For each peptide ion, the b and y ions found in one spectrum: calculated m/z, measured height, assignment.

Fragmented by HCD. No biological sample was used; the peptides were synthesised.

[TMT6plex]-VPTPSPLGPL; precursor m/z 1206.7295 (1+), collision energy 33
229.155 13 y2
286.176 23 y3
329.239 100 b1
399.260 2 y4
426.291 9 b2
496.313 99 y5
527.339 57 b3
583.345 9 y6
680.398 71 y7
711.424 45 b5
781.445 7 y8
878.498 71 y9
921.561 18 b7
978.582 19 b8
1075.635 1 b9

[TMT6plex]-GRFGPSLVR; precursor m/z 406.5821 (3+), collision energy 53
175.119 100 y1
222.150 15 b2^2+
274.187 14 y2
287.192 30 b1
295.684 3 b3^2+
324.195 17 b4^2+
372.721 5 b5^2+
387.271 10 y3
416.237 2 b6^2+
443.293 2 b2
466.277 2 y8^2+
474.303 28 y4
571.356 8 y5
628.378 9 y6
775.446 3 y7

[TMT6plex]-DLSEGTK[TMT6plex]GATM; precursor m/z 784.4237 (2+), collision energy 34
150.058 2 y1
251.106 3 y2
345.197 100 b1
458.281 26 b2
545.313 20 b3
595.345 18 b7^2+
623.856 20 b8^2+
659.374 25 b9^2+
674.356 23 b4
709.898 16 b10^2+
731.377 10 b5
736.422 11 y5
832.425 9 b6
837.470 4 y6
894.492 15 y7
1023.534 5 y8
1110.566 10 y9
1223.650 9 y10

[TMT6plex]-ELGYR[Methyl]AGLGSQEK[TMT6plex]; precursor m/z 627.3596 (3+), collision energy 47
359.213 100 b1
376.276 70 y1
431.753 6 b5^2+
445.761 12 y6^2+
472.297 38 b2
495.782 2 b7^2+
505.318 38 y2
529.318 75 b3
624.351 2 b10^2+
633.377 12 y3
688.380 3 b11^2+
692.382 30 b4
720.409 10 y4
761.433 4 y12^2+
777.430 20 y5
890.514 5 y6
947.536 6 y7
1018.573 8 y8

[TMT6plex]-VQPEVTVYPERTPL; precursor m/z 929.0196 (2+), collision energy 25
229.155 12 y2
329.239 59 b1
330.202 4 y3
457.297 100 b2
486.303 17 y4
683.393 15 b4
712.399 27 y6
764.422 37 b11^2+
764.904 27 y13^2+
782.461 13 b5
814.946 51 b12^2+
863.472 6 b13^2+
875.462 21 y7
883.509 6 b6
974.531 7 y8
982.577 19 b7
1075.578 13 y9
1145.640 25 b8
1174.647 8 y10
1371.736 8 b10
1400.742 46 y12
1528.801 21 y13

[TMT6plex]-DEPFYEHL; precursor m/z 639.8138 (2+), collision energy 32
269.161 78 y2
345.197 10 b1
398.203 11 y3
474.240 27 b2
561.267 5 y4
571.292 7 b3
574.267 80 b7^2+
708.335 4 y5
718.361 47 b4
805.388 4 y6
881.424 36 b5
934.430 2 y7
1010.467 100 b6

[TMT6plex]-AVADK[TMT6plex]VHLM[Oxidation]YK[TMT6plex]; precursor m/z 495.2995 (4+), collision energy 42
301.207 9 b1
343.691 1 y3^2+
376.276 25 y1
393.913 7 b7^3+
400.276 9 b2
468.762 2 y5^2+
471.313 7 b3
472.302 91 b5^2+
521.837 100 b6^2+
539.339 34 y2
586.340 27 b4
590.366 21 b7^2+
646.908 2 b8^2+
686.374 4 y3
799.459 2 y4
801.958 1 b10^2+

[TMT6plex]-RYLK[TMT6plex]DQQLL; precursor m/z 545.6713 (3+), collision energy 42
132.102 29 y1
193.639 18 b1^2+
245.186 18 y2
386.271 14 b1
487.298 7 y6^2+
510.342 11 b4^2+
567.855 100 b5^2+
631.885 32 b6^2+
662.419 7 b3
695.914 18 b7^2+